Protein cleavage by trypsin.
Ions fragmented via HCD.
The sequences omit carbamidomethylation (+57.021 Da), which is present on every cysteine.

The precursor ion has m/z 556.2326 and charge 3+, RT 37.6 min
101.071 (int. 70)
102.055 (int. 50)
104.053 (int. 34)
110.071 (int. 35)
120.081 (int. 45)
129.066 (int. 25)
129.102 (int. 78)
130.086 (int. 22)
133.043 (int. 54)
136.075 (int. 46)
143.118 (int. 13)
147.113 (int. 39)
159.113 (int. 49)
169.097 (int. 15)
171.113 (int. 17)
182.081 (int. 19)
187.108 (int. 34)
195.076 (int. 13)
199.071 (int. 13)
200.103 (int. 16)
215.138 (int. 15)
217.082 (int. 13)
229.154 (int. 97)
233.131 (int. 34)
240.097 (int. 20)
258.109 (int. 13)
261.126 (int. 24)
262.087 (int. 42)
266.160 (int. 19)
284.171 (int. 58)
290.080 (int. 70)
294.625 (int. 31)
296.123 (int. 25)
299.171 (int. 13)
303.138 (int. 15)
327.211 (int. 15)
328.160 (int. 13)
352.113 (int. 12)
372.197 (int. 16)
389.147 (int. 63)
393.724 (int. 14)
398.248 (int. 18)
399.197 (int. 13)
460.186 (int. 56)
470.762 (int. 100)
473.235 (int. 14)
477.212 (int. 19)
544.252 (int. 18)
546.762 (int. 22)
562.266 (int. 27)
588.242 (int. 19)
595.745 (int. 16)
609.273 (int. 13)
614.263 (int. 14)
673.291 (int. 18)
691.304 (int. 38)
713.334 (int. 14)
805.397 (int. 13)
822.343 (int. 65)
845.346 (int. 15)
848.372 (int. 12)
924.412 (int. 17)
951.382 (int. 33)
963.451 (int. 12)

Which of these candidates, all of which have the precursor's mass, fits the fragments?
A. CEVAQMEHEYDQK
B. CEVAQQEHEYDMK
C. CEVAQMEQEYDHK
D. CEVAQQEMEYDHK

D, namely CEVAQQEMEYDHK. Series b and y, matched ions: 5 for A, 8 for B, 10 for C and 13 for D.

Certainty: very strong
Fragment ions: Q immonium at 101.071, E immonium at 102.055, M immonium at 104.053, H immonium at 110.071, y1-18 at 129.102, y1-17 at 130.086, a1 at 133.043, Y immonium at 136.075, internal VA-28 at 143.118, y1 at 147.113, internal VA at 171.113, y3(2+) at 200.103, internal QE-18 at 240.097, internal QE at 258.109, a2 at 262.087, y2-18 at 266.160, y2 at 284.171, b2 at 290.080, internal VAQ at 299.171, internal AQQ at 328.160, b3 at 389.147, y3 at 399.197, b4 at 460.186, y4-18 at 544.252, y4 at 562.266, b5 at 588.242, y9-17(2+) at 595.745, y5-18 at 673.291, y5 at 691.304, y6 at 822.343, b7 at 845.346, y7 at 951.382